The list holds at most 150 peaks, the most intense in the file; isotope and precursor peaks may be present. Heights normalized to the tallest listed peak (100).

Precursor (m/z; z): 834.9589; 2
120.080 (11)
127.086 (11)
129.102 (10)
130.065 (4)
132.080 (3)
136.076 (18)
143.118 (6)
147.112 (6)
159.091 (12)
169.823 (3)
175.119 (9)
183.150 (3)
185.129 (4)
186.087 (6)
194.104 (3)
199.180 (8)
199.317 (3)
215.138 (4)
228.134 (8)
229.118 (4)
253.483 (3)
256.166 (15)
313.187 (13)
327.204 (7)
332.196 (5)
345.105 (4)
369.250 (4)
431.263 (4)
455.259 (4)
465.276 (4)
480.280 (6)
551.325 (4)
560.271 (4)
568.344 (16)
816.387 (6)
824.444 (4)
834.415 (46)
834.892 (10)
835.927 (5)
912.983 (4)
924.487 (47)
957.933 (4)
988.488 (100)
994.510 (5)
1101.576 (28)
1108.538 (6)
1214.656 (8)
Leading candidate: AALAQLLPM(+15.99)VQNAAGGK [0.90]
Modified residues: oxidation on M9
Calculated mass: 1667.9029 Da
Explained intensity: 56%
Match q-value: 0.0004
Protein: Acetate kinase (ackA, Q9I5A4)
Protein positions: 64-80
Taxon: Pseudomonas aeruginosa
Measured neutral mass: 1667.903 Da
Residues whose order the peaks leave open: A1-L3, P8-A13, A14-G16
Matched peaks: 129.102 -> y1-H2O; 147.112 -> y1; 185.129 -> int AL; 186.087 -> int NA; 228.134 -> int VQ; 256.166 -> b3; 313.187 -> int LAQ; 327.204 -> b4; 332.196 -> y4; 455.259 -> b5; 551.325 -> b6-NH3; 568.344 -> b6; 924.487 -> y10-CH4SO; 988.488 -> y10; 1101.576 -> y11; 1214.656 -> y12

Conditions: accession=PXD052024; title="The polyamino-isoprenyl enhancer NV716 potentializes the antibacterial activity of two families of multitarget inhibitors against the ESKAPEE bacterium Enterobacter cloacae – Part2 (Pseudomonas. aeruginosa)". The sample originates from Pseudomonas aeruginosa BWHPSA046. Conditions of this sample: strain: PAO1; material: total cell lysate; extract: streptavidin enrichment of desthiobiotin-clicked proteins. Digestion was done with trypsin. Run on Q Exactive Plus. These are deconvoluted peaks, so an ion of higher charge, the precursor included, can appear at its 1+ m/z.